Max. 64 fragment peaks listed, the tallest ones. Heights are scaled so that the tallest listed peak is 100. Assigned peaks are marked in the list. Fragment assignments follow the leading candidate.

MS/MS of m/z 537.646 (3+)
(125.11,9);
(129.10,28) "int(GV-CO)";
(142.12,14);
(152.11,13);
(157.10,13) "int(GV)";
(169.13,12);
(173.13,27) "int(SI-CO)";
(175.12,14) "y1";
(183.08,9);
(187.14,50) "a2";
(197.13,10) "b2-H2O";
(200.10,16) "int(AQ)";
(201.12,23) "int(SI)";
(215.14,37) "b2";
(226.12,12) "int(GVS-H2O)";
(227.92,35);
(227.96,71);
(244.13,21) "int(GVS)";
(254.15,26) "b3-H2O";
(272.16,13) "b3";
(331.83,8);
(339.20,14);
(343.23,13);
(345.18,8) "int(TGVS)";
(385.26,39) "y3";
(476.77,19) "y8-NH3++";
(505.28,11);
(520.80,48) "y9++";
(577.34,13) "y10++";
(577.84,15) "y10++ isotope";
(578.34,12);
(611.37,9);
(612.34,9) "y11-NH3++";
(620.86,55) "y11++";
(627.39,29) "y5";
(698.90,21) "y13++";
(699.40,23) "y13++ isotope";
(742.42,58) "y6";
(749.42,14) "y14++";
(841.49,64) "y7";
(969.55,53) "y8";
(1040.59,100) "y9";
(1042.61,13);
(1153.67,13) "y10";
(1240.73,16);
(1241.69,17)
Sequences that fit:
1) LTGVSIAQVN(deam)NKPLR (95%)
Modifications: deamidation on N10
Molecular formula: C70H123N21O22
Monoisotopic mass: 1609.9152 Da
Bonds covered: 12 of 14
Order not shown by the fragments: N11-K12, P13-L14

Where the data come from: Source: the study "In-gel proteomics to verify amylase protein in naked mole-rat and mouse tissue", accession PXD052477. The study covers Mus musculus and Heterocephalus glaber. Protein digestion was performed with trypsin. Mass spectrometer: Orbitrap Exploris 480. Fragmentation method: HCD.